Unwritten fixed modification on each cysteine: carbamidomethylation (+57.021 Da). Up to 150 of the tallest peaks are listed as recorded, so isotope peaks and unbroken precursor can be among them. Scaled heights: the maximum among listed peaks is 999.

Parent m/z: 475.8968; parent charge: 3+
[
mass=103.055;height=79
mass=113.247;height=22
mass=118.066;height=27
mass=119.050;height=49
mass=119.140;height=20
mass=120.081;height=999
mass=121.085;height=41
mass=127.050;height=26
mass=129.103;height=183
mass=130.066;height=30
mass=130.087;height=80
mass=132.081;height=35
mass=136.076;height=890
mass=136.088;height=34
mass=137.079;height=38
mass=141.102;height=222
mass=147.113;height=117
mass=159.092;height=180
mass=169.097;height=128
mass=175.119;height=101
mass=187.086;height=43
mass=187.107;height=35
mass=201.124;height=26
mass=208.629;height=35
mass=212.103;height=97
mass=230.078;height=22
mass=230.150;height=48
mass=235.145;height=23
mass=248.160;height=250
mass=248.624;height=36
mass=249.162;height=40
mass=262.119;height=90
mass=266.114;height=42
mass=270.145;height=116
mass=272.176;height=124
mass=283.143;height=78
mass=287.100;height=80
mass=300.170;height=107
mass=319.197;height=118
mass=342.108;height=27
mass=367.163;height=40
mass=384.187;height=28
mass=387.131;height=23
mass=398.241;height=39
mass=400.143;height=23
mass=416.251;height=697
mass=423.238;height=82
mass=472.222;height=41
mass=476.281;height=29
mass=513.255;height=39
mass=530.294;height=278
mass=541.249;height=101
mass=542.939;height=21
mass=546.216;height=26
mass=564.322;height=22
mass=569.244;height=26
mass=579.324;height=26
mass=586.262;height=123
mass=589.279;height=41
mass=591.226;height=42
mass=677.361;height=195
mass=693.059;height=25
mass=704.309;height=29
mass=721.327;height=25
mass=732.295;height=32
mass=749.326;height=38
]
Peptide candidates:
1) LWGDNYFNPATK - 99%
Modifications: none; Calculated monoisotopic mass: 1424.6725 Da; Precursor mass error: -2.7 ppm; Explained intensity: 82%; Bond coverage: 9 of 11; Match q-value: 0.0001; Protein: Elongation factor 2 (BJF96_g2398, A0A2J8CTE7); Protein positions: 246-257; Taxon: Verticillium dahliae; Observed mass: 1424.669 Da
Fragment ions: immonium F 120.081; immonium Y 136.076; y4 416.251; y5 530.294; y2 248.160; internal-PA-CO 141.102; y6 677.361; y1-H2O 129.103; immonium W 159.092; internal-PA 169.097; a2 272.176; b5 586.262; y3 319.197; y1 147.113; internal-PAT 270.145; b2 300.170; internal-NP 212.103; internal-FN 262.119; y1-NH3 130.087; internal-GDN 287.100; internal-NPA 283.143; y2-H2O 230.150; b4 472.222; immonium F isotope 121.085; y2 isotope 249.162; y4-H2O 398.241; immonium Y isotope 137.079; b6 749.326; y4++ 208.629; b6-NH3 732.295; internal-NPAT 384.187; a6 721.327; internal-DN 230.078

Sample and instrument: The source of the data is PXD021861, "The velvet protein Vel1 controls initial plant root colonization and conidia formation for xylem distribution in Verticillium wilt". Sample organism: Verticillium dahliae JR2. Proteins were proteolysed with trypsin. Data were collected on Q Exactive HF. Where isotope peaks gave a fragment's charge, it was converted to its singly charged m/z.